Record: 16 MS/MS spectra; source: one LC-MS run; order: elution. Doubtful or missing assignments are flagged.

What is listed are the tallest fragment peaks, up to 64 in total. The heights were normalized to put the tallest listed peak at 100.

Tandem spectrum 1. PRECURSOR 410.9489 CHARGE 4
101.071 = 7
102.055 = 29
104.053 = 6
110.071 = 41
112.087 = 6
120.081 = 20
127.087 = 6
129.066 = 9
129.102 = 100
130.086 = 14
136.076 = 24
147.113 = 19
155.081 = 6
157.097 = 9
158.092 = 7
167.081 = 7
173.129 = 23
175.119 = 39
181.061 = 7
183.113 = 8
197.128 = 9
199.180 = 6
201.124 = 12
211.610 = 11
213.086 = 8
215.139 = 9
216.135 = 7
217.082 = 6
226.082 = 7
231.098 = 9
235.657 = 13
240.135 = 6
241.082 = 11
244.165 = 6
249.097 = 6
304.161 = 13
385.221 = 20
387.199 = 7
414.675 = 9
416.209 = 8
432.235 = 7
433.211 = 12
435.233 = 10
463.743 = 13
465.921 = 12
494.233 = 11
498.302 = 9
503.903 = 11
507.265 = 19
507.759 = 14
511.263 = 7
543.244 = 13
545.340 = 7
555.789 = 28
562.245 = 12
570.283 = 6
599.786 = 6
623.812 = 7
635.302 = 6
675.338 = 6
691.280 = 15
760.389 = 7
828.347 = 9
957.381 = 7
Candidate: IEEAIKEHEEEER
Posterior probability: 99%
Other contenders: none
Formula: C68H109N19O28
Matched intensity: 28%
Observed mass: 1639.766 Da
Fragment matches: 175.119 y1, 304.161 y2, 433.211 y3, 562.245 y4, 691.280 y5, 828.347 y6, 414.675 y6++, 957.381 y7, 543.244 y8++, 599.786 y9++, 635.302 y10++, 158.092 y1-NH3, 215.139 a2, 102.055 imm. E, 110.071 imm. H, 112.087 imm. R-NH3

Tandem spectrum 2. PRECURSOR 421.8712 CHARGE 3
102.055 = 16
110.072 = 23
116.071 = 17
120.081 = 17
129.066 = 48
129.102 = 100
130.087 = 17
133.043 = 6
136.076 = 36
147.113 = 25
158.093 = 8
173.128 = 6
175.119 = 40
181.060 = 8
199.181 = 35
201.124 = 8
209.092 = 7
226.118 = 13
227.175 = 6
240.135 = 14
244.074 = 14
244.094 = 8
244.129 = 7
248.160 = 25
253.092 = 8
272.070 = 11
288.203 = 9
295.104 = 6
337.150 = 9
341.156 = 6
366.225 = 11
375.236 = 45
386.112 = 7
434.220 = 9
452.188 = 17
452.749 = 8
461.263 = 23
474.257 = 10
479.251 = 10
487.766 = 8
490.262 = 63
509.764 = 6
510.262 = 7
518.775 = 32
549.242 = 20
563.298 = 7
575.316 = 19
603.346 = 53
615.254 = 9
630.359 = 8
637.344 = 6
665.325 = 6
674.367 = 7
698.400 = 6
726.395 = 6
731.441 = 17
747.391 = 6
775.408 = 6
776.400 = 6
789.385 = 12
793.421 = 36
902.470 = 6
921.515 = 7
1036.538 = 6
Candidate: EC(+57.02)NEKLDSLR
Posterior probability: 99%
Other contenders: none
Formula: C50H86N16O20S
Matched intensity: 29%
Observed mass: 1262.592 Da
Fragment matches: 175.119 y1, 288.203 y2, 375.236 y3, 490.262 y4, 603.346 y5, 731.441 y6, 366.225 y6++, 487.766 y8++, 158.093 y1-NH3, 479.251 y8-NH3++, 272.070 b2-H2O, 386.112 b3-H2O, 102.055 a1, 133.043 imm. C(cam)
Another precursor seems to contribute: LLDKYRPETK (3+), giving 147.113 y1, 227.175 b2, 248.160 y2, 474.257 y4, 630.359 y5, 793.421 y6, 921.515 y7, 1036.538 y8

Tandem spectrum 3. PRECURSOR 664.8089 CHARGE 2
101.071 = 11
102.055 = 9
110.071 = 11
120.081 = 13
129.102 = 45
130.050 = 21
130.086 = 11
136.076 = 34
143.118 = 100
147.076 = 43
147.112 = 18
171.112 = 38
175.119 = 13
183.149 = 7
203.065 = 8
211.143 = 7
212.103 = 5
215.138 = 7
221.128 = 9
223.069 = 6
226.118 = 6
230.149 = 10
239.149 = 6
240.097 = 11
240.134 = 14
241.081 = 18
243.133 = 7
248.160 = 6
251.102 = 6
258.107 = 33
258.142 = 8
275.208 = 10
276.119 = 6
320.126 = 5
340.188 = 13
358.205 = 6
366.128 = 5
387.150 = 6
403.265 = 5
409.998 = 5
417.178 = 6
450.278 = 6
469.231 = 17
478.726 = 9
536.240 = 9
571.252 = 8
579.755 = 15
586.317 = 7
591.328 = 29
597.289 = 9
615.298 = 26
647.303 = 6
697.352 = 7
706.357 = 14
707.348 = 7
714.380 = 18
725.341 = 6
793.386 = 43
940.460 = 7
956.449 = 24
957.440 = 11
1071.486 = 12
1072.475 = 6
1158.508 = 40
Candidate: GISDYSDGMQKK
Posterior probability: 99%
Other contenders: none
Formula: C55H89N15O21S
Matched intensity: 56%
Observed mass: 1327.603 Da
Fragment matches: 147.112 y1, 275.208 y2, 403.265 y3, 591.328 y5, 706.357 y6, 793.386 y7, 956.449 y8, 478.726 y8++, 1071.486 y9, 1158.508 y10, 579.755 y10++, 171.112 b2, 258.142 b3, 536.240 b5, 129.102 y1-H2O, 130.086 y1-NH3, 571.252 y10-NH3++, 240.134 b3-H2O, 143.118 a2, 230.149 a3, 203.065 int. SD, 251.102 int. YS, 366.128 int. SDY, 101.071 imm. Q, 136.076 imm. Y

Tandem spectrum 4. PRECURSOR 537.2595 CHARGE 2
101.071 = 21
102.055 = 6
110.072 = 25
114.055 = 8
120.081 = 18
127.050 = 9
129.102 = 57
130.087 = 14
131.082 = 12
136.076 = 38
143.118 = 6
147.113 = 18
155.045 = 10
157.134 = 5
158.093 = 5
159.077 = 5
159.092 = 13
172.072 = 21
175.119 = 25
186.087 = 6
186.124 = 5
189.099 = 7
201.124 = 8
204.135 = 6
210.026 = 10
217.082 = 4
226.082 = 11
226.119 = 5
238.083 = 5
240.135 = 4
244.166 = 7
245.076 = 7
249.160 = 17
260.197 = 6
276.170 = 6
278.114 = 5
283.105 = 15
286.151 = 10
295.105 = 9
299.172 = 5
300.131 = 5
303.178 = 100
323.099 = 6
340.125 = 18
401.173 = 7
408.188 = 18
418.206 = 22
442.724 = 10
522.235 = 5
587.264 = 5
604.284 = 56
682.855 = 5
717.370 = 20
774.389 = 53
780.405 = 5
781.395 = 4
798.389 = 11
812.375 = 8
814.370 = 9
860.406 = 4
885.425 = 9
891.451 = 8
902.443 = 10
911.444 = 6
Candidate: GNQGLWDQR
Posterior probability: 99%
Other contenders: none
Formula: C45H68N16O15
Matched intensity: 50%
Observed mass: 1072.504 Da
Fragment matches: 175.119 y1, 303.178 y2, 418.206 y3, 604.284 y4, 717.370 y5, 774.389 y6, 902.443 y7, 172.072 b2, 300.131 b3, 158.093 y1-NH3, 286.151 y2-NH3, 587.264 y4-NH3, 885.425 y7-NH3, 442.724 y7-H2O++, 155.045 b2-NH3, 283.105 b3-NH3, 340.125 b4-NH3, 186.087 int. QG, 299.172 int. QGL, 101.071 imm. Q, 159.092 imm. W

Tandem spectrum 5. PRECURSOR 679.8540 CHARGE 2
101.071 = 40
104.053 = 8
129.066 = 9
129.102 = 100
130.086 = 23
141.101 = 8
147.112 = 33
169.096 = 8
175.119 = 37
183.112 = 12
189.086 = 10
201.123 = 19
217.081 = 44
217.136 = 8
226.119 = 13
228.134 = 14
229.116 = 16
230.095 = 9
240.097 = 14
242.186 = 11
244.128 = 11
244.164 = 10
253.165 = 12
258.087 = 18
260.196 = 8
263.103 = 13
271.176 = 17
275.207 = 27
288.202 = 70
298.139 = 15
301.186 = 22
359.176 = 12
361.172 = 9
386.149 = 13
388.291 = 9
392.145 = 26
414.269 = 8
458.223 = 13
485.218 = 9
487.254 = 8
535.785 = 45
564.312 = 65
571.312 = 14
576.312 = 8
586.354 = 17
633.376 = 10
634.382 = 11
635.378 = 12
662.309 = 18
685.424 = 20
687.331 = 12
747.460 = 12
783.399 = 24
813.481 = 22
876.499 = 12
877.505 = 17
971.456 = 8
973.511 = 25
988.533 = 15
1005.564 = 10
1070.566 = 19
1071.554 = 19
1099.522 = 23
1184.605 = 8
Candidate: IRPSDVDMGQIK
Posterior probability: 90%
Other contenders: none
Formula: C57H99N17O19S
Matched intensity: 25%
Observed mass: 1357.693 Da
Fragment matches: 147.112 y1, 260.196 y2, 576.312 y5, 783.399 b7, 971.456 b9, 1099.522 b10, 129.102 y1-H2O, 130.086 y1-NH3, 242.186 y2-H2O, 253.165 b2-NH3, 101.071 imm. Q, 104.053 imm. M
Another precursor seems to contribute: TDAPC(+57.02)QVTAIGPK (2+), giving 217.081 b2, 244.164 y2, 301.186 y3, 414.269 y4, 586.354 y6, 685.424 y7, 813.481 y8, 973.511 y9, 1070.566 y10

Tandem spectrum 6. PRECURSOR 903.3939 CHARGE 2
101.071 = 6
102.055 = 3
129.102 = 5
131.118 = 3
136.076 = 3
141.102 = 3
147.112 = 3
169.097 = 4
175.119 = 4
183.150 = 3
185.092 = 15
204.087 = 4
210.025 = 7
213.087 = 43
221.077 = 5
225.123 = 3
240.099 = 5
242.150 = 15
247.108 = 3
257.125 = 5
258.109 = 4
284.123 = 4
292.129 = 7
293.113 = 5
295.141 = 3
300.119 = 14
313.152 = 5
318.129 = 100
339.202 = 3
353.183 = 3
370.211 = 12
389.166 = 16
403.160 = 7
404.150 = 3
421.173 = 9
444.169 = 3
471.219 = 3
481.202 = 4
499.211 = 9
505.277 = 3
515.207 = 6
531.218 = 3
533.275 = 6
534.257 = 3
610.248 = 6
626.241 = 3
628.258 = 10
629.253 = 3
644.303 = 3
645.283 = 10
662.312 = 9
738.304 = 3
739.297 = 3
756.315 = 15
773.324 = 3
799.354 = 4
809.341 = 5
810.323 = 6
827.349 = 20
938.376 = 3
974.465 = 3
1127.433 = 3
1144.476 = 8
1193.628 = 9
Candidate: LQQYEPSQGEEQAPDS
Posterior probability: 99%
Other contenders: none
Formula: C75H112N20O32
Matched intensity: 72%
Observed mass: 1804.773 Da
Fragment matches: 221.077 y2, 318.129 y3, 389.166 y4, 1144.476 y11, 242.150 b2, 370.211 b3, 533.275 b4, 662.312 b5, 974.465 b8, 300.119 y3-H2O, 499.211 y5-H2O, 628.258 y6-H2O, 225.123 b2-NH3, 353.183 b3-NH3, 644.303 b5-H2O, 645.283 b5-NH3, 505.277 a4, 141.102 int. AP-CO, 169.097 int. AP, 185.092 int. PS, 213.087 int. PD, 240.099 int. EQ-H2O, 257.125 int. QQ, 258.109 int. EQ, 284.123 int. APD, 292.129 int. QY, 293.113 int. YE, 295.141 int. PSQ-H2O, 313.152 int. PSQ, 403.160 int. QYE-H2O, 421.173 int. QYE, 444.169 int. QGEE, 101.071 imm. Q, 102.055 imm. E, 136.076 imm. Y

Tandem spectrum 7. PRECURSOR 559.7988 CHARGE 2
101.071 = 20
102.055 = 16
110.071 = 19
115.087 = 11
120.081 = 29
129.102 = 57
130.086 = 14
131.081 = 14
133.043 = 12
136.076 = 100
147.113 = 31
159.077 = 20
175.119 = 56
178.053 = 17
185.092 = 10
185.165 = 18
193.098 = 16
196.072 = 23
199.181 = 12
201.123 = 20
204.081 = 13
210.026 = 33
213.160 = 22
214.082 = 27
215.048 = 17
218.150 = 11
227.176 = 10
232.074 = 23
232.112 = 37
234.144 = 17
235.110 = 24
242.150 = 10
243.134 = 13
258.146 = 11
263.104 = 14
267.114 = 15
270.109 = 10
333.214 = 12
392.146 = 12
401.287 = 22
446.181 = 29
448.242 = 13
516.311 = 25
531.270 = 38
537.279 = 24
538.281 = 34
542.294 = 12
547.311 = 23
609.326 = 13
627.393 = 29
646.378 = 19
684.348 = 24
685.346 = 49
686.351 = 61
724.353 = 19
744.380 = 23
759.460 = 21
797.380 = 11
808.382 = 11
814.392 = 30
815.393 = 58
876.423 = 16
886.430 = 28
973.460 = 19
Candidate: AC(+57.02)QLVVDVSK
Posterior probability: 90%
Other contenders: none
Formula: C47H83N13O16S
Matched intensity: 18%
Observed mass: 1117.583 Da
Fragment matches: 147.113 y1, 234.144 y2, 333.214 y3, 448.242 y4, 547.311 y5, 646.378 y6, 759.460 y7, 232.074 b2, 129.102 y1-H2O, 130.086 y1-NH3, 204.081 a2, 101.071 imm. Q, 133.043 imm. C(cam)

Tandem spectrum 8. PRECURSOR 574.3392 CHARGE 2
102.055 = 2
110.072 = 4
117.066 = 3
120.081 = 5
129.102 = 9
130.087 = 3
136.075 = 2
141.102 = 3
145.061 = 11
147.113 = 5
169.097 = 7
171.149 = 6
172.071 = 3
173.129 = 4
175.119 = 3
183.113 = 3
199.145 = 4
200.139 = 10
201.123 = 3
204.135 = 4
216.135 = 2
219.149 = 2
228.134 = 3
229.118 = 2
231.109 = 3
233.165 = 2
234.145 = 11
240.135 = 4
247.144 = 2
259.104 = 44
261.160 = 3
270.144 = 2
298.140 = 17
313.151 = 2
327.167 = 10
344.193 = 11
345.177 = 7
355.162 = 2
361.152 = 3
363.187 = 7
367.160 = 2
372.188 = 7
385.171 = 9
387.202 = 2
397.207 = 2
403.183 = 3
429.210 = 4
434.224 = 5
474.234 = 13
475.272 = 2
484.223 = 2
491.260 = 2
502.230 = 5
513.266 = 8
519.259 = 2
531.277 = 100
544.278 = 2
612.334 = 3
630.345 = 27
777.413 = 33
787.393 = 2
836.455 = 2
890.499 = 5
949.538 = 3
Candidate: VVLEKDFIGK
Posterior probability: 90%
Other contenders: none
Formula: C54H90N12O15
Matched intensity: 10%
Observed mass: 1146.664 Da
Fragment matches: 147.113 y1, 204.135 y2, 836.455 y7, 949.538 y8, 475.272 y8++, 199.145 b2, 129.102 y1-H2O, 130.087 y1-NH3, 171.149 a2, 102.055 imm. E, 120.081 imm. F

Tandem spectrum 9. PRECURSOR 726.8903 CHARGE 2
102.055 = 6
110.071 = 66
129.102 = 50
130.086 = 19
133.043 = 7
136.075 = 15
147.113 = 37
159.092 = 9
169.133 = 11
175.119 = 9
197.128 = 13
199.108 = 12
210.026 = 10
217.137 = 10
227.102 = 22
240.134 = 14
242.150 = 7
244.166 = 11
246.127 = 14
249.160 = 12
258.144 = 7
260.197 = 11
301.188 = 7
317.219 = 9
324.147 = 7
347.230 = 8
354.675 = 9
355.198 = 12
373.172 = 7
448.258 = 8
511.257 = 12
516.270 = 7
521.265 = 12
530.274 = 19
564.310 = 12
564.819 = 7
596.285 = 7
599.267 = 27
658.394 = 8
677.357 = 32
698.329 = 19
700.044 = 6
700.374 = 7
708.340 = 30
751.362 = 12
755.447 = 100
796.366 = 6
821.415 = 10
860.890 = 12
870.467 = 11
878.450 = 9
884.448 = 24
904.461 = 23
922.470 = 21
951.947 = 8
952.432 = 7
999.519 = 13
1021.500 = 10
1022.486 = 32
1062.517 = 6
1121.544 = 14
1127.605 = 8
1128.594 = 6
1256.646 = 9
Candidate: VPEKEDPPLMGLK
Posterior probability: 99%
Other contenders: none
Formula: C65H109N15O20S
Matched intensity: 43%
Observed mass: 1451.766 Da
Fragment matches: 147.113 y1, 260.197 y2, 317.219 y3, 448.258 y4, 658.394 y6, 755.447 y7, 870.467 y8, 999.519 y9, 1127.605 y10, 564.310 y10++, 1256.646 y11, 677.357 y12++, 197.128 b2, 698.329 b6, 129.102 y1-H2O, 130.086 y1-NH3, 169.133 a2, 355.198 int. PEK, 373.172 int. KED, 599.267 int. PEKED, 102.055 imm. E
Another precursor seems to contribute: HREAVDITHVGSEC(+57.02)ELSLK (3+), giving 347.230 y3, 708.340 b6, 922.470 b8, 1022.486 y9, 1121.544 y10

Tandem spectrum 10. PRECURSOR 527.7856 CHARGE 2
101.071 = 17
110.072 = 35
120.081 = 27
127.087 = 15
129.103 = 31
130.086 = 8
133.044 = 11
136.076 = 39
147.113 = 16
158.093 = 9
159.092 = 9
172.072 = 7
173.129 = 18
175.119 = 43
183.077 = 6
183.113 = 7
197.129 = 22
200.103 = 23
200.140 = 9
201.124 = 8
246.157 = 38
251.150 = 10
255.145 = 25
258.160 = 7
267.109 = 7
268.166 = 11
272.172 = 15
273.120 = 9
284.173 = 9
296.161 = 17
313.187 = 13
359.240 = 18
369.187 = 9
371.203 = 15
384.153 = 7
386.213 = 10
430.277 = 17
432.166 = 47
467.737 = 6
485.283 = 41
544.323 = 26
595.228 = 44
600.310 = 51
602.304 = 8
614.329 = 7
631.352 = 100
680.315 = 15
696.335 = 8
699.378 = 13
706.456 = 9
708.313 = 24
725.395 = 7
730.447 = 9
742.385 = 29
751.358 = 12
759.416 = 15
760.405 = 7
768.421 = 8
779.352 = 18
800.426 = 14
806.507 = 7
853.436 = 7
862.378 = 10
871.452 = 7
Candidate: (-17.03)-QLAQSNAIAR
Posterior probability: 99%
Other contenders: none
Formula: C44H75N15O15
Matched intensity: 36%
Observed mass: 1053.557 Da
Fragment matches: 175.119 y1, 246.157 y2, 359.240 y3, 430.277 y4, 544.323 y5, 631.352 y6, 759.416 y7, 296.161 b3, 696.335 b7, 158.093 y1-NH3, 614.329 y6-NH3, 742.385 y7-NH3, 371.203 y7-H2O++, 197.129 a2, 268.166 a3, 273.120 int. SNA, 313.187 int. LAQ, 101.071 imm. Q

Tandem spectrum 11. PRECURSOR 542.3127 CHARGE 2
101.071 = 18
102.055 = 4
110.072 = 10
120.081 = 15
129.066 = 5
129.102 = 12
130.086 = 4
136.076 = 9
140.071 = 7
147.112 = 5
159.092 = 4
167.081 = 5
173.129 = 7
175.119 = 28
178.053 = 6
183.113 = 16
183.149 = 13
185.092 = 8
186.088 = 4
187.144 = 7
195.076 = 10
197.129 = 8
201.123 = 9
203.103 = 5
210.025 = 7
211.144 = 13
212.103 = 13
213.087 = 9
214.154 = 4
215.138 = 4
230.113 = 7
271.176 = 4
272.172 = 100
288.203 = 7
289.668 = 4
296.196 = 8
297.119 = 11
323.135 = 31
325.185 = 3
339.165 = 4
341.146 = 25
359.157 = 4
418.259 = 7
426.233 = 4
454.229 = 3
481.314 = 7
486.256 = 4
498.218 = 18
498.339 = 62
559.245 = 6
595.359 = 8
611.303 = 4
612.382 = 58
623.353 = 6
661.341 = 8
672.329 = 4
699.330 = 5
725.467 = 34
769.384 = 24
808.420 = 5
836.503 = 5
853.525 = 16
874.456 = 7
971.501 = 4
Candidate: ETQINPLLR
Posterior probability: 99%
Other contenders: none
Formula: C47H82N14O15
Matched intensity: 38%
Observed mass: 1082.611 Da
Fragment matches: 175.119 y1, 288.203 y2, 498.339 y4, 612.382 y5, 725.467 y6, 853.525 y7, 359.157 b3, 271.176 y2-NH3, 481.314 y4-NH3, 595.359 y5-NH3, 836.503 y7-NH3, 213.087 b2-H2O, 341.146 b3-H2O, 454.229 b4-H2O, 102.055 a1, 203.103 a2, 101.071 imm. Q
Another precursor seems to contribute: IPNVTWAQR (2+), giving 211.144 b2, 325.185 b3, 661.341 y5, 874.456 y7, 971.501 y8

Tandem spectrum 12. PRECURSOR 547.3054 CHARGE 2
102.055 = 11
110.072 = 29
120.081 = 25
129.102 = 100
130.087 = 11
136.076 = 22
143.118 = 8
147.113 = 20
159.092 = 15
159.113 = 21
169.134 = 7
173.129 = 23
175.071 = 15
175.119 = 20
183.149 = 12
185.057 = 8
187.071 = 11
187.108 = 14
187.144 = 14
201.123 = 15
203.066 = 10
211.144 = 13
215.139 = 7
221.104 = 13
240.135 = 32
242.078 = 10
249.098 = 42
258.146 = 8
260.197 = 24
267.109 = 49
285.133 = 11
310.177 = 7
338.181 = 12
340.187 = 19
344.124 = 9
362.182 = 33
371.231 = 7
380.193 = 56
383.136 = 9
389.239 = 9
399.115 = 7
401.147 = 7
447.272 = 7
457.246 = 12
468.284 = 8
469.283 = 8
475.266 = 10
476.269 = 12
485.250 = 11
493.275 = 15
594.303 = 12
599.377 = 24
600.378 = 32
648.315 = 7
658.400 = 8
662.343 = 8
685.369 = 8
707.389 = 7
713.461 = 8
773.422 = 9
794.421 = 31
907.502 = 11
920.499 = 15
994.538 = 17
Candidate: VSISLHFYK
Posterior probability: 99%
Other contenders: none
Formula: C53H80N12O13
Matched intensity: 34%
Observed mass: 1092.596 Da
Fragment matches: 147.113 y1, 310.177 y2, 457.246 y3, 594.303 y4, 707.389 y5, 794.421 y6, 907.502 y7, 994.538 y8, 187.108 b2, 129.102 y1-H2O, 130.087 y1-NH3, 159.113 a2, 338.181 int. SLH, 485.250 int. SLHF, 110.072 imm. H, 120.081 imm. F, 136.076 imm. Y
Another precursor seems to contribute: EHLIPIEKL (2+), giving 260.197 y2, 267.109 b2, 380.193 b3, 389.239 y3, 493.275 b4, 599.377 y5

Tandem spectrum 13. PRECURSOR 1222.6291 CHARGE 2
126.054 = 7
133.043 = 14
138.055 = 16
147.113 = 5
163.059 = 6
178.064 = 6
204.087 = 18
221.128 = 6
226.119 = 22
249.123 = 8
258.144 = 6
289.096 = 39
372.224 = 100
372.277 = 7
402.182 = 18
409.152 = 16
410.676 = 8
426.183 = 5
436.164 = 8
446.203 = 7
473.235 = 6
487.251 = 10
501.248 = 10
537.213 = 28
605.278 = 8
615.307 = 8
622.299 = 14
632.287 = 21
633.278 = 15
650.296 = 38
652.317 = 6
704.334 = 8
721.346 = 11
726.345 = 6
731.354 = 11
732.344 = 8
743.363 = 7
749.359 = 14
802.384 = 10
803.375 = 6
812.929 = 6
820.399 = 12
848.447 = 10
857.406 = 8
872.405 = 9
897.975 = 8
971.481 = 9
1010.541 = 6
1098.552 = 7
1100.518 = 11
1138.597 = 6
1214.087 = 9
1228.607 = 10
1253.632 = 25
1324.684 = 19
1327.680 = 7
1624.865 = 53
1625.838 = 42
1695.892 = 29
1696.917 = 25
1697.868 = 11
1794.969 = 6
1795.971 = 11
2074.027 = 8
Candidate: TFC(+57.02)QLVAPTVVKEVEQGADPQK
Posterior probability: 99%
Other contenders: none
Formula: C107H174N28O35S
Matched intensity: 70%
Observed mass: 2443.244 Da
Fragment matches: 147.113 y1, 372.224 y3, 487.251 y4, 615.307 y6, 743.363 y7, 872.405 y8, 971.481 y9, 1100.518 y10, 1228.607 y11, 1327.680 y12, 1624.865 y15, 812.929 y15++, 1695.892 y16, 848.447 y16++, 1794.969 y17, 897.975 y17++, 1098.552 y20++, 249.123 b2, 409.152 b3, 537.213 b4, 650.296 b5, 749.359 b6, 820.399 b7, 258.144 y2-NH3, 726.345 y7-NH3, 632.287 b5-H2O, 633.278 b5-NH3, 731.354 b6-H2O, 732.344 b6-NH3, 802.384 b7-H2O, 803.375 b7-NH3, 221.128 a2, 622.299 a5, 226.119 int. PQ, 289.096 int. C(+57.02)Q, 402.182 int. C(+57.02)QL, 436.164 int. FC(+57.02)Q, 501.248 int. C(+57.02)QLV, 133.043 imm. C(cam), 1795.971 y17 isotope

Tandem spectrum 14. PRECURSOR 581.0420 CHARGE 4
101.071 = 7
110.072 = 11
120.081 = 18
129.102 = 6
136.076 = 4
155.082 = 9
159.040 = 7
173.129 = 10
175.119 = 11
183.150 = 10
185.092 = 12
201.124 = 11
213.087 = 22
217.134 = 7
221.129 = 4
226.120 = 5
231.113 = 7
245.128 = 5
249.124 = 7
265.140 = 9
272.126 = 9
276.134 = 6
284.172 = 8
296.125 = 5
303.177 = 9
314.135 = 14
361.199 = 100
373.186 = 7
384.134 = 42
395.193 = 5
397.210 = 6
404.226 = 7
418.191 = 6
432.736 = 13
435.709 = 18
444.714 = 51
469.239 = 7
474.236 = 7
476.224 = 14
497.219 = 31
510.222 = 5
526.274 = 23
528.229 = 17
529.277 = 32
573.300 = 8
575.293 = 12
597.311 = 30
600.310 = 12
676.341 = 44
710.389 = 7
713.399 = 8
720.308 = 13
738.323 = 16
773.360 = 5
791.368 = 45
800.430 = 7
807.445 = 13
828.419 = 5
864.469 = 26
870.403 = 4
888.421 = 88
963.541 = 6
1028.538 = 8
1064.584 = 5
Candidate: DMHIPGSPFQFTVGPIAGGGAHK
Posterior probability: 99%
Other contenders: none
Formula: C105H157N29O29S
Matched intensity: 30%
Observed mass: 2320.139 Da
Fragment matches: 284.172 y2, 526.274 y6, 597.311 y7, 710.389 y8, 807.445 y9, 404.226 y9++, 864.469 y10, 432.736 y10++, 963.541 y11, 1064.584 y12, 384.134 b3, 497.219 b4, 738.323 b7, 418.191 b8++, 129.102 y1-H2O, 720.308 b7-H2O, 373.186 int. PFQ, 101.071 imm. Q, 110.072 imm. H, 120.081 imm. F

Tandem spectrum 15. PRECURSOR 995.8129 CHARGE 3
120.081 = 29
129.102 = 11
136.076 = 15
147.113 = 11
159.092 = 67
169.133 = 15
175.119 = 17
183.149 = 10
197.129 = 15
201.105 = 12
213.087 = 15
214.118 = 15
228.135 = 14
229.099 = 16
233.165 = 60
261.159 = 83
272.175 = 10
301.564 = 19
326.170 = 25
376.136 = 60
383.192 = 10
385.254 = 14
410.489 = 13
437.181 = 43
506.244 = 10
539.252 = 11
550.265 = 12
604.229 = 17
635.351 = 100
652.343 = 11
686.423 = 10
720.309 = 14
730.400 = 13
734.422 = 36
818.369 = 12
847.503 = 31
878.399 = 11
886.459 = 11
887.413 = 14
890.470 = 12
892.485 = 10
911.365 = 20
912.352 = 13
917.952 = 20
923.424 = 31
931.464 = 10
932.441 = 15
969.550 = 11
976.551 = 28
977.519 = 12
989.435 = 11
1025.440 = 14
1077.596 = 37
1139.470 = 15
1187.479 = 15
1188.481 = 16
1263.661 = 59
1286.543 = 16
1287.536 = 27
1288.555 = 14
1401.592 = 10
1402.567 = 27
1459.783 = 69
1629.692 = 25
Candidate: SYWLSTNAPMPM(+15.99)MPVGETEIVPYISR
Posterior probability: 45%
Other contenders: SYWLSTNAPMPMM(+15.99)PVGETEIVPYISR - 40%
Same sequence; the site is what is uncertain.
Observed mass: 2984.417 Da
Fragment matches (top candidate): 175.119 y1, 635.351 y5, 734.422 y6, 847.503 y7, 976.551 y8, 1077.596 y9, 1263.661 y11, 1459.783 y13, 730.400 y13++, 917.952 y16++, 437.181 b3, 550.265 b4, 923.424 b8, 376.136 int. MPM(+15.99), 383.192 int. PVGE, 604.229 int. PMPM(+15.99)M, 136.076 imm. Y, 159.092 imm. W

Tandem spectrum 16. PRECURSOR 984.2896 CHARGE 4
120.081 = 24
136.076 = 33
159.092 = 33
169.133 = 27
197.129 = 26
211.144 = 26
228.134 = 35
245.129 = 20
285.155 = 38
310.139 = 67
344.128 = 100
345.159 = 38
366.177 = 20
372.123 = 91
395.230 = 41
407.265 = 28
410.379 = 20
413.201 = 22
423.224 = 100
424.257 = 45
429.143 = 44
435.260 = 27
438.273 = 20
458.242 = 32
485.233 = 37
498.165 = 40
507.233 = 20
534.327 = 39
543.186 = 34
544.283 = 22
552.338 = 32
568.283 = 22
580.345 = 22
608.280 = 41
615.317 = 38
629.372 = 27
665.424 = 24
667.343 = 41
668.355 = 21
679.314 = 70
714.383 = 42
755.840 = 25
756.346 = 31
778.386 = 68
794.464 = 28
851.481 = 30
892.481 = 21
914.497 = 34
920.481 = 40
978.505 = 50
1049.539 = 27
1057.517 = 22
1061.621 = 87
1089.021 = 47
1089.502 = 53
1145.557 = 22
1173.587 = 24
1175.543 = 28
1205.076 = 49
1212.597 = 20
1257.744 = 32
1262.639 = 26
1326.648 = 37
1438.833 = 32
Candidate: EPLIVIEGPLPVVQLMETPLLNLVNYASLVATNAM(+15.99)R
Posterior probability: 90%
Other contenders: none
Formula: C178H297N43O52S2
Matched intensity: 37%
Observed mass: 3933.129 Da
Fragment matches: 507.233 y4, 608.280 y5, 679.314 y6, 778.386 y7, 978.505 y9, 1049.539 y10, 1212.597 y11, 1326.648 y12, 552.338 b5, 665.424 b6, 794.464 b7, 851.481 b8, 1061.621 b10, 1257.744 b12, 544.283 y5-CH4SO, 615.317 y6-CH4SO, 714.383 y7-CH4SO, 1262.639 y12-CH4SO, 435.260 b4-H2O, 534.327 b5-H2O, 407.265 int. PLPV, 424.257 int. PVVQ, 438.273 int. PLLN, 136.076 imm. Y

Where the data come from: The sample originates from Dreissena rostriformis bugensis. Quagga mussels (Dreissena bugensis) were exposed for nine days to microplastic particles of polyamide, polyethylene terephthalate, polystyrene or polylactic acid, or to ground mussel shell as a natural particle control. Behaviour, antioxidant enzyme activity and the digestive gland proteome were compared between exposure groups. The sample: material: digestive gland. The digestion used trypsin. The instrument used was Q Exactive HF-X.